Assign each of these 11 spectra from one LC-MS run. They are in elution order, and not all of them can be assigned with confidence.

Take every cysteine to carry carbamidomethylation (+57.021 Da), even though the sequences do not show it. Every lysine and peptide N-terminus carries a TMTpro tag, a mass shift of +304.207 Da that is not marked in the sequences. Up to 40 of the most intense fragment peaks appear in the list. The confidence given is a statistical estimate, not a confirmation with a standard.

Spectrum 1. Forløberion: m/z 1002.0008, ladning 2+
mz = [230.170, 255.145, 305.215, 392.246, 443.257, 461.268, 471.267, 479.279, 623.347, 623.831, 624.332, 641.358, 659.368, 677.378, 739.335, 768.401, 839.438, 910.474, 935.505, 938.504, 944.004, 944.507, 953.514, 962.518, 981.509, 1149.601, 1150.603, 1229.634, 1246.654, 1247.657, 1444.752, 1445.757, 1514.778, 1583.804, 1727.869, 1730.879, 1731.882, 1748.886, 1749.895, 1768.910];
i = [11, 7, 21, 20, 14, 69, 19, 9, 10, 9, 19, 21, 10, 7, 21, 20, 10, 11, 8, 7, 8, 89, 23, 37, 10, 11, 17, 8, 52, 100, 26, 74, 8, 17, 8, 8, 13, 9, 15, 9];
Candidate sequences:
* SS[Phospho]PTPPAAAAPAEQAPR: 95%
Chemical formula: C77[13C]7H137N22[15N]2O30P; Peptide ends: one end was not made by the enzyme
Peak assignments:
m/z 461.27: b2-H3PO4
m/z 1246.65: y13
m/z 1444.75: y15
m/z 305.22: tag ion
m/z 739.34: b4-H2O
m/z 768.40: y7
m/z 392.25: b1
m/z 471.27: y4
m/z 1149.60: y12
m/z 910.47: y9
m/z 659.37: b4-H3PO4
m/z 981.51: y10
m/z 839.44: y8
m/z 623.83: y13++
m/z 1229.63: y13-NH3
m/z 255.15: y2-NH3

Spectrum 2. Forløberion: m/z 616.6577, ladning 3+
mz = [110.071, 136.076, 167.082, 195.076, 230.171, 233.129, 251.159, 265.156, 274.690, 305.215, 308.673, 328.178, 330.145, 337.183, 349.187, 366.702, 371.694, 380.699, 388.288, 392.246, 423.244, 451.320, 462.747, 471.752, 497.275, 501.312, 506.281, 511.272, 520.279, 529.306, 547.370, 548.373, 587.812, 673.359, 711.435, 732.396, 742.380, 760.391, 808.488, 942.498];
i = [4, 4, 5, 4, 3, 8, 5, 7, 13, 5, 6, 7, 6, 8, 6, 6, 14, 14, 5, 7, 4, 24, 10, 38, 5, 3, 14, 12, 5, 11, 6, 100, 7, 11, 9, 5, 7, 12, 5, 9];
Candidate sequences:
* SHSGSIS[Phospho]PYPK: 98%
Chemical formula: C67[13C]14H129N16[15N]4O26P; Peptide ends: one end was not made by the enzyme
Peak assignments:
m/z 548.37: y2
m/z 471.75: b7-H3PO4++
m/z 451.32: y1
m/z 371.69: b5-H2O++
m/z 380.70: b5++
m/z 274.69: y2++
m/z 760.39: b5
m/z 529.31: b2
m/z 673.36: b4
m/z 711.44: y3
m/z 942.50: b7-H3PO4
m/z 337.18: b4++
m/z 328.18: b4-H2O++
m/z 265.16: b2++
m/z 392.25: b1
m/z 742.38: b5-H2O
m/z 308.67: b3++
m/z 305.22: tag ion
m/z 732.40: a5
m/z 808.49: y4
m/z 520.28: b8-H3PO4++
m/z 110.07: immonium H
m/z 136.08: immonium Y
m/z 501.31: a2

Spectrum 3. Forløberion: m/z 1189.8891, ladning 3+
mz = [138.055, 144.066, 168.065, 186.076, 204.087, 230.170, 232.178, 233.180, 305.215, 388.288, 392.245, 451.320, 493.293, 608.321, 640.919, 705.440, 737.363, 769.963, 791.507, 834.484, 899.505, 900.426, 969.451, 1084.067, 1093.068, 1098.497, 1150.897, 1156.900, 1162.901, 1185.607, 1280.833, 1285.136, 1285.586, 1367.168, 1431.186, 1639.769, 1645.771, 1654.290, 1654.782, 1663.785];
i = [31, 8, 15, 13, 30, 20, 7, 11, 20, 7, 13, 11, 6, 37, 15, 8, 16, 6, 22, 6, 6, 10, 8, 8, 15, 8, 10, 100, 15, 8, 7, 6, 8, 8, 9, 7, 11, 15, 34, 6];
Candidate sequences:
* STDEYS[Phospho]EADEEEEEEEGKPSRK at M+2: 99%
Chemical formula: C127[13C]21H233N30[15N]6O62P
Peak assignments:
m/z 608.32: b3
m/z 791.51: y4
m/z 305.22: tag ion
m/z 737.36: b4
m/z 640.92: y6++
m/z 392.25: b1
m/z 451.32: y1
m/z 900.43: b5
m/z 1098.50: b7-H3PO4
m/z 969.45: b6-H3PO4
m/z 705.44: y7++
m/z 1185.61: y15++
m/z 1280.83: y6
m/z 834.48: y9++
m/z 769.96: y8++
m/z 493.29: b2

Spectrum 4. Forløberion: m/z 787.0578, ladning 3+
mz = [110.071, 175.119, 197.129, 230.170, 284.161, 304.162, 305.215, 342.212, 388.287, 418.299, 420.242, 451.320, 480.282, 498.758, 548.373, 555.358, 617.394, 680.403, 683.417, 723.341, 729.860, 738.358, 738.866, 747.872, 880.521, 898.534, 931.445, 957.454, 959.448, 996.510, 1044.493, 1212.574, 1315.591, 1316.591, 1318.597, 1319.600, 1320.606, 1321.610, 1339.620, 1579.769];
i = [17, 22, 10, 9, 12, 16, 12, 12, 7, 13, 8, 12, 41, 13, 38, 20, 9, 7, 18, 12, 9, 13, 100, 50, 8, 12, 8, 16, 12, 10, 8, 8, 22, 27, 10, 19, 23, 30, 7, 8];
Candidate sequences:
* LHQPSLS[Phospho]PASPHSQGFER: 55%
* LHQPS[Phospho]LSPASPHSQGFER: 40%
Localization is not certain.
Peak assignments (top candidate):
m/z 175.12: y1
m/z 555.36: b2
m/z 683.42: b3
m/z 110.07: immonium H
m/z 304.16: y2
m/z 957.45: y8
m/z 418.30: b1
m/z 342.21: b3++
m/z 305.22: tag ion
m/z 723.34: y6
m/z 1212.57: y11
m/z 1044.49: y9

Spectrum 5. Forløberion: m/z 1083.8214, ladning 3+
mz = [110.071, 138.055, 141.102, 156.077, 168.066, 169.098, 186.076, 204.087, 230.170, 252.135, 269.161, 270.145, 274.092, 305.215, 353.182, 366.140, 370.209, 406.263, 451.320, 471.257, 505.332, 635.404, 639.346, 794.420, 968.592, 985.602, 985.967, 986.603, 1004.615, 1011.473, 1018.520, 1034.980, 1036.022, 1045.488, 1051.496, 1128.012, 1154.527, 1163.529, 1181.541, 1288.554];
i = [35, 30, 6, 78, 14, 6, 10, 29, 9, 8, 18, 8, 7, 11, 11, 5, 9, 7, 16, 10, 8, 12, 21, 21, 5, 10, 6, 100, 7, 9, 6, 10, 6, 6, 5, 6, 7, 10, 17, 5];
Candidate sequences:
* TVSSDGCST[Phospho]PSREEGGCSLASTPATTLH: 60%
* TVSSDGCS[Phospho]TPSREEGGCSLASTPATTLH: 20%
* TVSSDGCSTPSREEGGCSLAST[Phospho]PATTLH: 5%
Localization is not certain.
Peak assignments (top candidate):
m/z 156.08: y1
m/z 110.07: immonium H
m/z 794.42: b5
m/z 639.35: y6
m/z 269.16: y2
m/z 1181.54: b9-H3PO4
m/z 305.22: tag ion
m/z 471.26: y4
m/z 1011.47: b7
m/z 370.21: y3
m/z 270.15: internal TPA
m/z 252.14: internal TPA-H2O
m/z 505.33: b2
m/z 406.26: b1
m/z 985.97: y19++

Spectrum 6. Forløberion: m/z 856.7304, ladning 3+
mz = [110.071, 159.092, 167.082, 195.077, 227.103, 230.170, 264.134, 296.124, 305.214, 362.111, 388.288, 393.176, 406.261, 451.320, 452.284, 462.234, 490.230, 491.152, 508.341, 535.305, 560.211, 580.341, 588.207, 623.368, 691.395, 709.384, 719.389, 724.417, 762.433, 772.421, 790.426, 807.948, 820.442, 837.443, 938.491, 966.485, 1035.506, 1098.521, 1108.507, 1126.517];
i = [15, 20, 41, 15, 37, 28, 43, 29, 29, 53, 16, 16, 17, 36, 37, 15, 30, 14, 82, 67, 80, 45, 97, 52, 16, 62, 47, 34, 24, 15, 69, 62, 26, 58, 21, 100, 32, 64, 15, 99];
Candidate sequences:
* TEPSAWSQDT[Phospho]GDANTN[Deamidated]GK: 80%
Peak assignments:
m/z 508.34: y2
m/z 790.43: b5
m/z 535.31: b2
m/z 623.37: y3
m/z 719.39: b4
m/z 451.32: y1
m/z 724.42: y4
m/z 305.21: tag ion
m/z 820.44: y5-H2O
m/z 762.43: a5
m/z 159.09: immonium W
m/z 406.26: b1
m/z 691.40: a4
m/z 772.42: b5-H2O

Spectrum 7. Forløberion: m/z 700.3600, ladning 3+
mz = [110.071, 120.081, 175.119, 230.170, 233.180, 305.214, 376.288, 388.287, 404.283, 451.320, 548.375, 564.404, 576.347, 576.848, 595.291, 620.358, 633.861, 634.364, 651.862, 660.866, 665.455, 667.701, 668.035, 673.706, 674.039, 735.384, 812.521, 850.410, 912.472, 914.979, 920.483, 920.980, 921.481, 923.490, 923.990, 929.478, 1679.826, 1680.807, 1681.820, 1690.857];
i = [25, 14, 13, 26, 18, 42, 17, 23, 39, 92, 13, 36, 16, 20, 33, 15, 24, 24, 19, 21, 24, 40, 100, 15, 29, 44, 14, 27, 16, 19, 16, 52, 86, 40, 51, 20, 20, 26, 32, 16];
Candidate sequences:
* VSEDDRNS[Phospho]FTLK: 99%
Chemical formula: C75[13C]14H146N19[15N]4O32P; Peptide ends: one end was not made by the enzyme
Peak assignments:
m/z 451.32: y1
m/z 735.38: b4
m/z 305.21: tag ion
m/z 667.70: prec-H3PO4+++
m/z 404.28: b1
m/z 564.40: y2
m/z 595.29: b8-H3PO4++
m/z 850.41: b5
m/z 634.36: y8-H3PO4++ isotope
m/z 633.86: y8-H3PO4++
m/z 665.46: y3
m/z 576.85: y7-H3PO4++ isotope
m/z 376.29: a1
m/z 576.35: y7-H3PO4++
m/z 620.36: b3
m/z 812.52: y4
m/z 120.08: immonium F

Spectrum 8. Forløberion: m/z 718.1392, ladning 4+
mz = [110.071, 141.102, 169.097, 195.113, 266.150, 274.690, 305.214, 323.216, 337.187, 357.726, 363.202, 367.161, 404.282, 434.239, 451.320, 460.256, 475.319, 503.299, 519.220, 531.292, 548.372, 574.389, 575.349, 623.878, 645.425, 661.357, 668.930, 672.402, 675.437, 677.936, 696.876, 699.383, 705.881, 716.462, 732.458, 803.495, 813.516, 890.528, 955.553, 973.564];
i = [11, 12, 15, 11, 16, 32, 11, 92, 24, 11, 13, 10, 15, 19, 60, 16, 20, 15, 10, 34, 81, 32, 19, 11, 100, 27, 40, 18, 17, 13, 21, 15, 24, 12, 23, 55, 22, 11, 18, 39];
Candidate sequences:
* VAVTGAST[Phospho]PEGTAPPPPAAPAPPK: 90%
* VAVTGASTPEGT[Phospho]APPPPAAPAPPK: 5%
Localization is not certain.
Chemical formula: C114[13C]14H208N27[15N]4O40P; Peptide ends: one end was not made by the enzyme
Peak assignments (top candidate):
m/z 645.43: y3
m/z 323.22: y3++
m/z 548.37: y2
m/z 451.32: y1
m/z 803.50: b6
m/z 973.56: b8-H3PO4
m/z 531.29: internal PPPPAA
m/z 574.39: b3
m/z 274.69: y2++
m/z 337.19: internal PPAA
m/z 732.46: b5
m/z 813.52: y5
m/z 475.32: b2
m/z 575.35: y9++
m/z 434.24: internal PPPAA
m/z 672.40: y11++
m/z 675.44: b4
m/z 266.15: internal APP
m/z 460.26: internal PPPPA
m/z 169.10: internal AP
m/z 404.28: b1
m/z 363.20: internal APPP
m/z 141.10: internal AP-CO
m/z 716.46: y4
m/z 890.53: b7
m/z 305.21: tag ion
m/z 623.88: y10++
m/z 195.11: internal PP

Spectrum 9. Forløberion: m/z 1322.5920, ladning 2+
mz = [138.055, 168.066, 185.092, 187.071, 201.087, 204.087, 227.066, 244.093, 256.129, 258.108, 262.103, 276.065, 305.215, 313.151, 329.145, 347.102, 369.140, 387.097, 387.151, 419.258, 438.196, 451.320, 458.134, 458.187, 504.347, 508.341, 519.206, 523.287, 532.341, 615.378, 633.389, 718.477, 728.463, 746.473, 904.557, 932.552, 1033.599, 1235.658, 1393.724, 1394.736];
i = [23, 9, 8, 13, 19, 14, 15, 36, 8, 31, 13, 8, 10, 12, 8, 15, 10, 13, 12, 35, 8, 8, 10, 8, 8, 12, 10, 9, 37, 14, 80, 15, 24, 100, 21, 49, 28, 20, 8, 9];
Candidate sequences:
* NLTLWTSDSAGEECDAAEGAEN: 90%
Chemical formula: C102[13C]7H167N27[15N]2O45S; Peptide ends: one end was not made by the enzyme
Peak assignments:
m/z 746.47: b4
m/z 633.39: b3
m/z 932.55: b5
m/z 532.34: b2
m/z 244.09: y2-H2O
m/z 419.26: b1
m/z 258.11: internal AGE
m/z 1033.60: b6
m/z 728.46: b4-H2O
m/z 904.56: a5
m/z 1235.66: b8
m/z 201.09: internal AE
m/z 347.10: internal CDA
m/z 718.48: a4
m/z 615.38: b3-H2O
m/z 262.10: y2
m/z 187.07: internal GE
m/z 387.15: internal AGEE
m/z 305.22: tag ion
m/z 519.21: y5
m/z 1394.74: b10 isotope
m/z 1393.72: b10
m/z 276.07: internal CD
m/z 504.35: a2
m/z 329.15: internal AAEG

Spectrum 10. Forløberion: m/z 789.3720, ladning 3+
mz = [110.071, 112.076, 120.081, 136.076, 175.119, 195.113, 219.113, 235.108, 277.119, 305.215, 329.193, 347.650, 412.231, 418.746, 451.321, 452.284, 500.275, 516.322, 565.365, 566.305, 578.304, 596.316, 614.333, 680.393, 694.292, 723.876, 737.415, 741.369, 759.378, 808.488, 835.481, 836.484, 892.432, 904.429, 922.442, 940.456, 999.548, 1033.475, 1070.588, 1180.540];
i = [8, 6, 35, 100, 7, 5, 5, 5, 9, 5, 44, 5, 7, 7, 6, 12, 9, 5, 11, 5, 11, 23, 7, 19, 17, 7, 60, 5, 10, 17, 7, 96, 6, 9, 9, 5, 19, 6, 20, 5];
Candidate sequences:
* FLDGVYAFEYYPST[Phospho]PGR: 95%
Chemical formula: C103[13C]7H154N21[15N]2O33P; Peptide ends: one end was not made by the enzyme
Peak assignments:
m/z 136.08: immonium Y
m/z 836.48: b5
m/z 737.42: b4
m/z 329.19: y3
m/z 120.08: immonium F
m/z 596.32: y6-H3PO4
m/z 1070.59: b7
m/z 999.55: b6
m/z 680.39: b3
m/z 808.49: a5
m/z 694.29: y6
m/z 452.28: b1
m/z 565.37: b2
m/z 759.38: y7-H3PO4
m/z 922.44: y8-H3PO4
m/z 277.12: internal FE
m/z 175.12: y1
m/z 412.23: y4-H3PO4
m/z 235.11: internal YA
m/z 305.22: tag ion
m/z 347.65: y6++
m/z 219.11: internal AF

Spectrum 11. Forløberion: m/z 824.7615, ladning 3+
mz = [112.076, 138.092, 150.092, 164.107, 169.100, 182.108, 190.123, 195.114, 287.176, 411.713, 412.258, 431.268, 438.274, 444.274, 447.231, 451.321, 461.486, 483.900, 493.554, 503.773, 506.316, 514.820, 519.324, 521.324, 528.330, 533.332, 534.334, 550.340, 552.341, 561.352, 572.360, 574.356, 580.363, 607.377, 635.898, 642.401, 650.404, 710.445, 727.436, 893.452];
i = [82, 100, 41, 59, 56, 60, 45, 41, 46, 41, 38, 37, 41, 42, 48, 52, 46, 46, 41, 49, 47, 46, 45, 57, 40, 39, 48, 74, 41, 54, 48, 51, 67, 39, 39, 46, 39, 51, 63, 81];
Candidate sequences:
* STEAEALAS[Phospho]SLMGLFEK: 35%
* STEAEALASS[Phospho]LMGLFEK: 30%
Localization is not certain.
Peak assignments (top candidate):
m/z 893.45: b6
m/z 580.36: y2
m/z 727.44: y3
m/z 451.32: y1

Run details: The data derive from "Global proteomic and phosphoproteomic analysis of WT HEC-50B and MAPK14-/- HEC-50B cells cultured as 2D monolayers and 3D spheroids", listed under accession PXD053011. Source species: Homo sapiens. Sample conditions: strain: HEC-50B; material: cells; time: 12 days culture; extract: phosphopeptides (Fe-NTA enrichment); mixed conditions: wild type and MAPK14 knockout, 2D monolayer and 3D spheroid; fraction: 4. Digestion of the proteins employed trypsin. The mass spectrometer used was Orbitrap Exploris 480, with HCD as the fragmentation method.